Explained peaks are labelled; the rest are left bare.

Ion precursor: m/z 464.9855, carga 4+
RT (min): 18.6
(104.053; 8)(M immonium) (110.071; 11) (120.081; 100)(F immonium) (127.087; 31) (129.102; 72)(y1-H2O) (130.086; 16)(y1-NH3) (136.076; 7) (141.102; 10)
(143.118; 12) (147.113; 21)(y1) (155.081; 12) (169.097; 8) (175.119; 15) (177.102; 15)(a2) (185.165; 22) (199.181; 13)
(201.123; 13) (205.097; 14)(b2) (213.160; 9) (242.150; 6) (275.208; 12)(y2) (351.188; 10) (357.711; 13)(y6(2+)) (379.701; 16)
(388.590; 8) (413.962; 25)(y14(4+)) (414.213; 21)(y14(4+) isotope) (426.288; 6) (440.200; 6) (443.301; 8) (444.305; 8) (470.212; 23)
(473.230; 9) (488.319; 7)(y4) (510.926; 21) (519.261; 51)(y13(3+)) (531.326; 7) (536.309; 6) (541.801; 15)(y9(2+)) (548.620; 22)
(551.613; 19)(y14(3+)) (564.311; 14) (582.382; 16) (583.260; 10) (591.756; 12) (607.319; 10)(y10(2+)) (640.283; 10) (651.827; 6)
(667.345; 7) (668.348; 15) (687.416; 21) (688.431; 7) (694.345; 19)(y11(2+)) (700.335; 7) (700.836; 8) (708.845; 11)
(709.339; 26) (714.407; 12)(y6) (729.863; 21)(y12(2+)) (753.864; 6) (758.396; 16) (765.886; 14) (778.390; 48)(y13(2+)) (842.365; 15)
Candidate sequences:
#1 FGPPAC[+71.0371]MPRDPENVKK (confidence 0.90)
Chemical formula: C81H129N23O23S2
Theoretical neutral mass: 1855.9073 Da
Error: +3.0 ppm
Matched intensity: 49%
Cleavages seen: 10 of 15
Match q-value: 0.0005
Protein's organism: Akkermansia muciniphila
Neutral mass: 1855.913 Da
Residues the ladder does not order: F1-G2, P8-D10, P11-E12, N13-V14

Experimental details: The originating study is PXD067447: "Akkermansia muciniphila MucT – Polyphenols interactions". Organism: Akkermansia muciniphila ATCC BAA-835. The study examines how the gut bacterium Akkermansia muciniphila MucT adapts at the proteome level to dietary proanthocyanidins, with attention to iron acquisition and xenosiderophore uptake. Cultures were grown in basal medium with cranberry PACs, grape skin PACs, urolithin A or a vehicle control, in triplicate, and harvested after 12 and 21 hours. Conditions of this sample: strain: MucT (ATCC BAA-835); material: cells; medium: basal medium; treatment: vehicle control; time: 21 h. The peptides result from digestion with trypsin. These are HCD spectra acquired on Orbitrap Exploris 480.